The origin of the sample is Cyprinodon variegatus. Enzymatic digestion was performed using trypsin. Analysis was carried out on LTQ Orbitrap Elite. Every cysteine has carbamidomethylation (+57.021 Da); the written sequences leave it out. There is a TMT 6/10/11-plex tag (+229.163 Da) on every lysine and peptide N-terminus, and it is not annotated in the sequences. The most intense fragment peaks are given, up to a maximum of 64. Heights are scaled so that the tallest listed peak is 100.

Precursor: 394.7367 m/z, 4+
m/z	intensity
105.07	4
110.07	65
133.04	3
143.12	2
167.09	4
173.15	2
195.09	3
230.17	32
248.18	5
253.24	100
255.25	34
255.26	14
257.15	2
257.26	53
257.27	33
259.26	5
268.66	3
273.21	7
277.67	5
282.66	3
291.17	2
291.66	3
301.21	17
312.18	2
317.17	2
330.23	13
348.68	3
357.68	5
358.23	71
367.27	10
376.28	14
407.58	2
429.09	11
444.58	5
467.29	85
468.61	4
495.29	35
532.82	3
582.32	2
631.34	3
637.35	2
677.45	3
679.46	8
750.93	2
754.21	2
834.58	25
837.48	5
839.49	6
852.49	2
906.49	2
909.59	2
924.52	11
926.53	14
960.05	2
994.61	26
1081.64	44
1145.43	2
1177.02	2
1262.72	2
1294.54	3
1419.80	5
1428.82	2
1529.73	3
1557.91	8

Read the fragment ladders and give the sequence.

Precursor record: m/z 394.7367 | charge 4+ | neutral mass 1574.918 Da.

y series from the C-terminal end, starting value H2O + H+ (19.018):
y1 376.28: +357.26 = K(+229.16)
y3 834.58: +458.30 = a gap, perhaps K(+229.16) + T
y4 994.61: +160.03 = C(+57.02)
y5 1081.64: +87.03 = S
Whole peptide (MH+) minus the last y ion: 494.28 = a gap, perhaps H + Q, after taking off the terminal +229.16

b-ion series, N-terminus onward, starting at 1.007 (a proton):
b1 301.21: +300.20 = A with the terminal +229.16
b2 358.23: +57.02 = G
b3 495.29: +137.06 = H
b4 582.32: +87.03 = S

The steps fix AGHSC(458.30 Da)K, where a mass stands for residues that they leave open.

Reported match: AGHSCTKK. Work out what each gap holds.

458.30: TK(tmt), 458.306 by calculation
Peptide mass: 1574.917 Da (calculated).

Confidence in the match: firm, 99%
Peak identities: 110.07 = immonium H, 133.04 = immonium C(cam), 167.09 = GH-CO internal, 195.09 = GH internal, 230.17 = tag ion, 273.21 = a1+, 282.66 = b4-H2O++, 291.66 = b4++, 301.21 = b1+, 330.23 = a2+, 358.23 = b2+, 367.27 = y2++, 376.28 = y1+, 467.29 = a3+, 495.29 = b3+, 582.32 = b4+, 834.58 = y3+, 994.61 = y4+, 1081.64 = y5+